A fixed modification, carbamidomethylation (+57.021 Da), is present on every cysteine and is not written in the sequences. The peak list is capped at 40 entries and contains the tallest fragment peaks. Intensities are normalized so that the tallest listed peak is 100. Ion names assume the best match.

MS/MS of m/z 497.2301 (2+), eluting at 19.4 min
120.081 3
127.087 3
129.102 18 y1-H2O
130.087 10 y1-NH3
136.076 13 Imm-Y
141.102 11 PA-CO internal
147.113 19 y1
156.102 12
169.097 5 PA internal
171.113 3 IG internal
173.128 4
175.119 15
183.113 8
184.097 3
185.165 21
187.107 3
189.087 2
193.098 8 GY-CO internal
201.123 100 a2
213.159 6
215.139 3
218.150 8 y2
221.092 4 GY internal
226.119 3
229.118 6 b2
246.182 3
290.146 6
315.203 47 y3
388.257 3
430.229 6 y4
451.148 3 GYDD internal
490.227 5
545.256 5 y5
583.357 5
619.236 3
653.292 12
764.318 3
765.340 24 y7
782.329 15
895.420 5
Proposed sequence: DIGYDDPAK, 0.99
Elemental formula: C43H64N10O17; Cleavages seen: 6 of 8; Species: Phaeodactylum tricornutum; Residues the ladder does not order: D1-I2, G3-Y4

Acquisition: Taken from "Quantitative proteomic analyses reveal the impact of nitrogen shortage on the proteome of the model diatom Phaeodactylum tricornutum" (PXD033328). Organism(s): Phaeodactylum tricornutum. Conditions of this sample: strain: Pt1 CCMP2561; material: cells; time: 7 days. Protease used: trypsin. Fragmentation by HCD; spectra measured on Q Exactive HF.